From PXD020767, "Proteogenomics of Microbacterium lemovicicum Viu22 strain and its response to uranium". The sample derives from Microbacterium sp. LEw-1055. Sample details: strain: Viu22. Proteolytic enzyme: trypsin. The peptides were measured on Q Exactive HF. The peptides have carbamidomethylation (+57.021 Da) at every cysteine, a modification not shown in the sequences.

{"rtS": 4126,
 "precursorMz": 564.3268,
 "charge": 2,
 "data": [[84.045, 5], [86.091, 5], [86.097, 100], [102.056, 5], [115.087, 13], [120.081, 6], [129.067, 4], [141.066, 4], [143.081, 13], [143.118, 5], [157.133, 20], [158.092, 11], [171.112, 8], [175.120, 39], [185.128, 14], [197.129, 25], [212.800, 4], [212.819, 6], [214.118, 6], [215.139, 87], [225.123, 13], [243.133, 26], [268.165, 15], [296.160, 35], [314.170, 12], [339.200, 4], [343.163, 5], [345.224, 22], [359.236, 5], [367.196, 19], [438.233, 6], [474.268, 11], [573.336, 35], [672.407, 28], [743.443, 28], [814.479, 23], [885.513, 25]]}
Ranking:
- ELAAAVVEGLR: secure
Calculated mass: 1126.6346 Da | Backbone bonds with an ion: 8 of 10 | Measured neutral mass: 1126.639 Da
Ion assignments: 86.097 is imm. L/I, 215.139 is a2, 175.120 is y1, 296.160 is b3-18, 573.336 is y5, 743.443 is y7, 672.407 is y6, 243.133 is b2, 885.513 is y9, 814.479 is y8, 345.224 is y3, 157.133 is int LA-28, 367.196 is b4-18, 185.128 is int LA, 143.081 is int AA, 225.123 is b2-18, 115.087 is int AA-28, 314.170 is b3, 474.268 is y4, 158.092 is y1-17, 171.112 is int AV, 214.118 is int AAA, 438.233 is b5-18, 102.056 is a1, 143.118 is int AV-28, 84.045 is imm. E-18